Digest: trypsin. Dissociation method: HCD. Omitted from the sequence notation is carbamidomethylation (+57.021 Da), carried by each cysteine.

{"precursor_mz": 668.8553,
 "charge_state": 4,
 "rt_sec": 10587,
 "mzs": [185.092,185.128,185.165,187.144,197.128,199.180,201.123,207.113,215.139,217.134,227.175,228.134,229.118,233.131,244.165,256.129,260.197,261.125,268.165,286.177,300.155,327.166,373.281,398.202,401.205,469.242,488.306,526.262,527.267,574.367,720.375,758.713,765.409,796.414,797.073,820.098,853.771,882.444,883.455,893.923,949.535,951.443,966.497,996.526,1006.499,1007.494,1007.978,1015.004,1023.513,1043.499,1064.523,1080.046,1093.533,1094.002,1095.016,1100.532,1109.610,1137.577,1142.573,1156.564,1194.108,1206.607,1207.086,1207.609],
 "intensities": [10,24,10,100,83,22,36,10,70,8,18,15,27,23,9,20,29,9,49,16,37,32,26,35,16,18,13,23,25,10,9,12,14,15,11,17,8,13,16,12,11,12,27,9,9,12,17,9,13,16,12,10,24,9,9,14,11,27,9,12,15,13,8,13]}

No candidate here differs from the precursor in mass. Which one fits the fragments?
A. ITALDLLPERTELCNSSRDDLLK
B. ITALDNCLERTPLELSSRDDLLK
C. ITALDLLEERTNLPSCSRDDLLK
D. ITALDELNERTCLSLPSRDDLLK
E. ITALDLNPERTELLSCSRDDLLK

Choice E, ITALDLNPERTELLSCSRDDLLK.

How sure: very high, 99%
Annotation: int AL (185.13), y3(2+) (187.14), b2-H2O (197.13), int LL-CO (199.18), int LS (201.12), b2 (215.14), int LL (227.18), int LN (228.13), int LD (229.12), y2 (260.20), b3-H2O (268.17), b3 (286.18), int ALD (300.16), y3 (373.28), int TALD (401.21), y4 (488.31), y18(3+) (720.38), y19(3+) (758.71), y20(3+) (796.41), y21(3+) (820.10), y22(3+) (853.77), y16(2+) (966.50), y8 (1006.50), y17-NH3(2+) (1015.00), y17(2+) (1023.51), y18(2+) (1080.05), y9 (1093.53), y19(2+) (1137.58), y20(2+) (1194.11), y10 (1206.61), b21(2+) (1207.09), b11-NH3 (1207.61)